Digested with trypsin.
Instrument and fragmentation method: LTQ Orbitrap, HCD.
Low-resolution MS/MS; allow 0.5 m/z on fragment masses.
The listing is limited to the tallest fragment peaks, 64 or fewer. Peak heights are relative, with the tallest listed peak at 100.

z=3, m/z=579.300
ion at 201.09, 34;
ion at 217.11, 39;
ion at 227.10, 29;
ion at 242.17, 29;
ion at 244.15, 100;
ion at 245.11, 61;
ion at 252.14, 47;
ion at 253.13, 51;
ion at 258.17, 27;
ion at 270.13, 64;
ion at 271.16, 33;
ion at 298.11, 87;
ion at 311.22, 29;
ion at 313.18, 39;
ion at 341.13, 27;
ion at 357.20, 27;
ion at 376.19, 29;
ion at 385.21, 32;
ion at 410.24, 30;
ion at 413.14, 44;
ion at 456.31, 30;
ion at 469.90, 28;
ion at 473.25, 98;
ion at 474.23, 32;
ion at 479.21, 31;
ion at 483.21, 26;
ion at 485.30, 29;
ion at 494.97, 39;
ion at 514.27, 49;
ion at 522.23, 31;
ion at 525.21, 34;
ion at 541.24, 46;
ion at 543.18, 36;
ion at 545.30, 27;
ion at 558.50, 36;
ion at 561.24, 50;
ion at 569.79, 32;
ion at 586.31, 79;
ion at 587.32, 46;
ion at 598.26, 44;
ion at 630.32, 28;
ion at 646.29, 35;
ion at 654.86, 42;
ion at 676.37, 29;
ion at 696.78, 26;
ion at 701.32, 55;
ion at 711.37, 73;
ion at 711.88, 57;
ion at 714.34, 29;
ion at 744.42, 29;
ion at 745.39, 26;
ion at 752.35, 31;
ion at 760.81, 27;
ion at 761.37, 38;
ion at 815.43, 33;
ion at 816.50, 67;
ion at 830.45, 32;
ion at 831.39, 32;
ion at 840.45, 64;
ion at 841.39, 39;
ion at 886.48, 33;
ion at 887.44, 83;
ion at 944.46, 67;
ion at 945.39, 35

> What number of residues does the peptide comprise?
15 residues in total.

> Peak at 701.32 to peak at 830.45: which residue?
The match is glutamate (E): gap 129.13, residue mass 129.04.

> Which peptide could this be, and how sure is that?
1. WKLLGGHNEDLPSNR: very high, 99%

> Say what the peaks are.
376.19 -> y3, 410.24 -> b3-H2O, 473.25 -> y4, 474.23 -> y4 iso1, 483.21 -> b13³⁺, 541.24 -> y9²⁺ or b4, 569.79 -> y10²⁺, 586.31 -> y5, 598.26 -> y11²⁺ or b5, 654.86 -> y12²⁺, 701.32 -> y6, 711.37 -> y13²⁺, 830.45 -> y7, 944.46 -> y8, 945.39 -> y8 iso1

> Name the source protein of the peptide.
BUD13 homolog (BUD13, Q9BRD0), residues 103 to 117.

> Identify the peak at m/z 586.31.
The identity of the m/z 586.31 peak is y5: the last 5 residues (LPSNR), charge 1+.